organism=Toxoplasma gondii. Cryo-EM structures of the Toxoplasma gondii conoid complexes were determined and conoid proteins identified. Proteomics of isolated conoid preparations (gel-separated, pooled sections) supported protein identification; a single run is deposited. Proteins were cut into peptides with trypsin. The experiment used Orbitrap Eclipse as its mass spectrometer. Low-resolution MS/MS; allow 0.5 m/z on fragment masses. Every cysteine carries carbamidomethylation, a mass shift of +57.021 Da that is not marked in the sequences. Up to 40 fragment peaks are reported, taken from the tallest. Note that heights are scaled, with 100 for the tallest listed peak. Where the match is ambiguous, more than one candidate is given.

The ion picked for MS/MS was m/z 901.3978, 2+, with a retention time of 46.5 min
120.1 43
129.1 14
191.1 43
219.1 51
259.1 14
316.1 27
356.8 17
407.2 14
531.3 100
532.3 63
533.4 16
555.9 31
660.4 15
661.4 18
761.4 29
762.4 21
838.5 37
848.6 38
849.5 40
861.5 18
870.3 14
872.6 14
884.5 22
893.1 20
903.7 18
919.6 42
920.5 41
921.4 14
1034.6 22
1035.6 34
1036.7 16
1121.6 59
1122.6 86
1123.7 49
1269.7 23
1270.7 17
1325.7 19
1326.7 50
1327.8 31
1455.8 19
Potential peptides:
- AFEEGFSDASTEPTTGR (confidence 99%)
PTMs: none | Mass error: +0.4 ppm | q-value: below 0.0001 | Organism: Toxoplasma gondii | Measured neutral mass: 1800.781 Da | Order not shown by the fragments: A1-F2, G5-F6, P13-R17
Matched peaks: immonium F = 120.1 | a2 = 191.1 | b2 = 219.1 | y5 = 531.3 | y6 = 660.4 | y7 = 761.4 | y8 = 848.6 | y9 = 919.6 | y10 = 1034.6 | y11 = 1121.6 | y13 = 1325.7